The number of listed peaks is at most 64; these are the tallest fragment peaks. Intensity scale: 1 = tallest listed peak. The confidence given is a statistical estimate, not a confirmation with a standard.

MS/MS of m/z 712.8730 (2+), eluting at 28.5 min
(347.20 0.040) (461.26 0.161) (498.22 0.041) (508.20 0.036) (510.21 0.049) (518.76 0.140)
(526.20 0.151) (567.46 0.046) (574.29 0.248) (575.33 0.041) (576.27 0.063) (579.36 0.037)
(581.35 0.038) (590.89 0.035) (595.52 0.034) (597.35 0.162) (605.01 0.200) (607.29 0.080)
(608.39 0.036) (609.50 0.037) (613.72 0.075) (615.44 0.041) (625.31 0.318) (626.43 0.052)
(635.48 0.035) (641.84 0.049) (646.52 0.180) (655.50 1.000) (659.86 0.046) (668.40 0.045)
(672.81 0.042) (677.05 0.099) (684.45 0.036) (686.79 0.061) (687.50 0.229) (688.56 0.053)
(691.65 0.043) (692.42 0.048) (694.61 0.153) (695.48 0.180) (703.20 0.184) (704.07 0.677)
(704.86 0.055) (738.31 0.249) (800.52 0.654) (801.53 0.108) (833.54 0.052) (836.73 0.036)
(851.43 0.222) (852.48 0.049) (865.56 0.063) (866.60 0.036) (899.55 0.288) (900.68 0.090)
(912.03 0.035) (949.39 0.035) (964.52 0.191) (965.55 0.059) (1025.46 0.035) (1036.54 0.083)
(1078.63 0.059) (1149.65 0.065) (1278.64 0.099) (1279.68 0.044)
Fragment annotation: 347.20 (y3); 461.26 (y4); 498.22 (a5); 508.20 (b5-H2O); 518.76 (y9^2+); 526.20 (b5); 574.29 (y5); 575.33 (y5 M+1); 605.01 (y11^2+); 607.29 (b6-H2O); 608.39 (b6-H2O M+1); 625.31 (b6); 626.43 (b6 M+1); 646.52 (y12-H2O^2+); 655.50 (y12^2+); 687.50 (y6); 688.56 (y6 M+1); 704.07 (prec-H2O^2+); 738.31 (b7); 800.52 (y7); 801.53 (y7 M+1); 833.54 (b8-H2O); 851.43 (b8); 852.48 (b8 M+1); 899.55 (y8); 900.68 (y8 M+1); 964.52 (b9); 965.55 (b9 M+1); 1036.54 (y9); 1078.63 (b10); 1149.65 (b11); 1278.64 (b12); 1279.68 (b12 M+1)
Candidates:
  DTGDHVIIINAEK, very high, 99%
Molecular formula: C61H101N17O22
Calculated mass: 1423.7307 Da
Mass error: +0.5 ppm
Share of listed intensity explained: 76%
Bonds covered: 11 of 12
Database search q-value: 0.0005
Protein: Large ribosomal subunit protein uL13 (rplM, P70974)
Residues: 50-62
Protein's organism: Bacillus subtilis
Precursor neutral mass: 1423.731 Da
Cleavage: one end was not made by the enzyme

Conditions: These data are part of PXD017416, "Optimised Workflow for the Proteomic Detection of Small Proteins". Source organism: Bacillus subtilis subsp. subtilis str. 168. The sample: strain: 168 trp+; material: cells (intracellular proteins); extract: Lys-C digest; method: LTQ Orbitrap Elite, CID. Dissociation method: CID. The fragment scans are low resolution (about ±0.5 m/z).